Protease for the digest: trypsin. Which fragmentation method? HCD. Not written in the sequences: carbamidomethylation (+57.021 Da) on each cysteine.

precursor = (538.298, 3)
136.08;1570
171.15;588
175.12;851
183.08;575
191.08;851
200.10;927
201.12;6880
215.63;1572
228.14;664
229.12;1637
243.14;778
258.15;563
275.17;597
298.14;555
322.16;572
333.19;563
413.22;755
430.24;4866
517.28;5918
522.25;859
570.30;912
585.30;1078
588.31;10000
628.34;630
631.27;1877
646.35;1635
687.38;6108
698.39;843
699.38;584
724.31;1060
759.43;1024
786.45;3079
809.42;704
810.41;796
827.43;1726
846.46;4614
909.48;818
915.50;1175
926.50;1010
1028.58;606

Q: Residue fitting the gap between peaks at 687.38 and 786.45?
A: Observed 99.07, residue mass 99.07, matched to valine (V).

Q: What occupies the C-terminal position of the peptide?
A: R (arginine).

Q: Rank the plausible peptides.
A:
1. AQGTVQLEVVASPASR (99%)

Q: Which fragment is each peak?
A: 175.12 y1; 183.08 b2-NH3; 200.10 b2; 201.12 TV internal; 215.63 y4++; 228.14 VQ internal; 229.12 EV internal; 243.14 LE internal; 258.15 GTV internal; 333.19 y3; 413.22 y4-NH3; 430.24 y4; 517.28 y5; 570.30 y6-H2O; 585.30 b6; 588.31 y6; 687.38 y7; 698.39 b7; 786.45 y8; 809.42 b8-H2O; 827.43 b8; 909.48 b9-NH3; 915.50 y9; 926.50 b9; 1028.58 y10

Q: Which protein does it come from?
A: Natural cytotoxicity triggering receptor 3 ligand 1 (NCR3LG1, Q68D85), residues 131 to 146.